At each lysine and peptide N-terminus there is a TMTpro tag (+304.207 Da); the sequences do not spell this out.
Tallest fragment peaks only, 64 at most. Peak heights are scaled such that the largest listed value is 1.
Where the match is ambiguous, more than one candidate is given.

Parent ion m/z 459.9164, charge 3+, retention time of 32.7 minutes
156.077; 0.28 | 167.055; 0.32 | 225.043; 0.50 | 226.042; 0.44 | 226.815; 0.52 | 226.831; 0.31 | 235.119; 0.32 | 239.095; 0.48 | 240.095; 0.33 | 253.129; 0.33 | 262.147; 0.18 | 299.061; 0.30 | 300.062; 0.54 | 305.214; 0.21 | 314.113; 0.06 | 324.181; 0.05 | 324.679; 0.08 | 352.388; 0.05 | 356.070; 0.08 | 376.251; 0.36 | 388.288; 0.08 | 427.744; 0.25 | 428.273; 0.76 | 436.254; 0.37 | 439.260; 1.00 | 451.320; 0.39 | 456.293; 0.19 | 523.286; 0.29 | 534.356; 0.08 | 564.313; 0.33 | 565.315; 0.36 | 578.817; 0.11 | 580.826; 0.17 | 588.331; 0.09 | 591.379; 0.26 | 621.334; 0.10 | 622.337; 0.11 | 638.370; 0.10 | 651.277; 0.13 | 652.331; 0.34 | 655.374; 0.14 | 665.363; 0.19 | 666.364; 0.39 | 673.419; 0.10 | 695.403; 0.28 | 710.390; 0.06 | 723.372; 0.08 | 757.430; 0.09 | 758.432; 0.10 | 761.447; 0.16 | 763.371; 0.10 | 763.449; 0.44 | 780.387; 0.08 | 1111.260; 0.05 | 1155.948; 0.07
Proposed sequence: AM(+15.99)EAGM(+15.99)K
P(correct): 90%
Formula: C45[13C]14H102N10[15N]4O18S2
Precursor error: -1.1 ppm
Neutral mass: 1376.727 Da
Order not fixed by the main ion series: none
Peak assignments:
y1: 451.320
y3: 655.374
b1: 376.251
b2: 523.286
b3: 652.331
b4: 723.372
b5: 780.387
y2-64: 534.356
y3-64: 591.379
b3-64: 588.331
whole tag: 305.214

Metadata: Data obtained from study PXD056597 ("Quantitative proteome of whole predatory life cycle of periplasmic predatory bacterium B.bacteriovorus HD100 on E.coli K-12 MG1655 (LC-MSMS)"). The origin of the sample is Bdellovibrio bacteriovorus HD100. The sample: strain: HD100 and K-12 MG1655; material: cell pellet; genotype: wild type; medium: Ca/HEPES buffer. Protein cleavage by trypsin. Instrument used: Orbitrap Fusion Lumos.